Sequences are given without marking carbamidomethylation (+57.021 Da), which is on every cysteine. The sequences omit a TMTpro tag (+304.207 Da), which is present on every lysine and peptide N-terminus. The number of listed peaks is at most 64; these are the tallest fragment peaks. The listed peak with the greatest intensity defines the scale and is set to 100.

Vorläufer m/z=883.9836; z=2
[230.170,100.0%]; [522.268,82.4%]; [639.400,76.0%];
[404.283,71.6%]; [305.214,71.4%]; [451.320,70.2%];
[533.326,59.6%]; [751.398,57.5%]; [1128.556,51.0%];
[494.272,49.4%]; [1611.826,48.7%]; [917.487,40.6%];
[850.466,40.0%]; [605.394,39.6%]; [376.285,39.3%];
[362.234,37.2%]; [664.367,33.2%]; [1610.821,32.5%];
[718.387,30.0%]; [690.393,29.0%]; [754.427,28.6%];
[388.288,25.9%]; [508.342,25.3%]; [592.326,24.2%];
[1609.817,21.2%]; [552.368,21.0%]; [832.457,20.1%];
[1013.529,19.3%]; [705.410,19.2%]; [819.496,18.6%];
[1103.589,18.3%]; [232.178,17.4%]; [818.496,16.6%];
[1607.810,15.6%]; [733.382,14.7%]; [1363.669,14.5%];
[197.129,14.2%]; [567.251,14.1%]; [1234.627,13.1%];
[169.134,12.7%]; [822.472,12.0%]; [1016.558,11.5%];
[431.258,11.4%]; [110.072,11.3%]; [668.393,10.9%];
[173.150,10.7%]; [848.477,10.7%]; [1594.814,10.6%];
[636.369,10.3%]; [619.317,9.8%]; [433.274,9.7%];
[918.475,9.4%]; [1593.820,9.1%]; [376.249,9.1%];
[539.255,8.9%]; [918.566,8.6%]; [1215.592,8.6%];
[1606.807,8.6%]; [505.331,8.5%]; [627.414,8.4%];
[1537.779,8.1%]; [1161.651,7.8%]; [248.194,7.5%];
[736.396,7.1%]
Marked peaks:
y3 639.40
b1 404.28
tag ion 305.21
y1 451.32
b2 533.33
b4 751.40
b7 1128.56
y5 917.49
b5 850.47
a1 376.29
b3 664.37
y4 754.43
y2 552.37
b5-H2O 832.46
b6 1013.53
y7 1103.59
b4-H2O 733.38
y9 1363.67
y8 1234.63
a5 822.47
y6 1016.56
a3 636.37
b8 1215.59
a2 505.33
Hits:
* VEMSVYDSTK, high
Mods: only the fixed ones
Chemical formula: C65[13C]14H129N13[15N]4O25S
Calculated mass: 1765.9417 Da
Mass error: +6.2 ppm
Explained intensity: 49%
Backbone bonds with an ion: 9 of 9
Order not shown by the fragments: none

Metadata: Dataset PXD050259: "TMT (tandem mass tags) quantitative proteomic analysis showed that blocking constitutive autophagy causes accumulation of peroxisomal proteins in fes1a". Material from Arabidopsis thaliana was analysed. Conditions of this sample: material: seedlings; medium: MS solid medium. Peptides were generated by digestion with trypsin. Acquired on Q Exactive HF with HCD.